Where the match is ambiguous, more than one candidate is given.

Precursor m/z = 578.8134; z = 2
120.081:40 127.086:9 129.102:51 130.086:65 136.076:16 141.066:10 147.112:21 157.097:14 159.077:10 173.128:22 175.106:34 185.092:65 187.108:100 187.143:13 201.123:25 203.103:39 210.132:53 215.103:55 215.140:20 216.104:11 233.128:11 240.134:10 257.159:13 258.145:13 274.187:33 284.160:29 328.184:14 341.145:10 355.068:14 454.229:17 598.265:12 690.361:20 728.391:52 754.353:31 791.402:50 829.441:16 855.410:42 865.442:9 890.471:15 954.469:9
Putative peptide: DVLTPENIQK [90%]
Modifications: none
Precursor error: -1.1 ppm
Matched intensity: 39%
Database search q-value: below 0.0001
Species: Bacillus subtilis
Measured neutral mass: 1155.612 Da
Order not fixed by the main ion series: D1-V2, P5-Q9
Peak identities: 129.102 -> y1-H2O | 130.086 -> y1-NH3 | 147.112 -> y1 | 187.108 -> a2 | 215.103 -> b2 | 257.159 -> y2-H2O | 258.145 -> y2-NH3 | 328.184 -> b3 | 341.145 -> internal PEN | 454.229 -> internal PENI | 728.391 -> y6 | 829.441 -> y7

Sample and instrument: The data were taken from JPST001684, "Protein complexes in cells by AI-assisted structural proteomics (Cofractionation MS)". The origin of the sample is Bacillus subtilis subsp. subtilis str. 168. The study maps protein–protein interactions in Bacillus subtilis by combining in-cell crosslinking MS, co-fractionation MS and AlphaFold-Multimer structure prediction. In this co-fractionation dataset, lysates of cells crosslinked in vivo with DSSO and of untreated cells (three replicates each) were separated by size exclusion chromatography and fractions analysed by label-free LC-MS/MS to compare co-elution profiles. Sample conditions: strain: 168. The proteins were cleaved with trypsin. Instrument used: Q Exactive.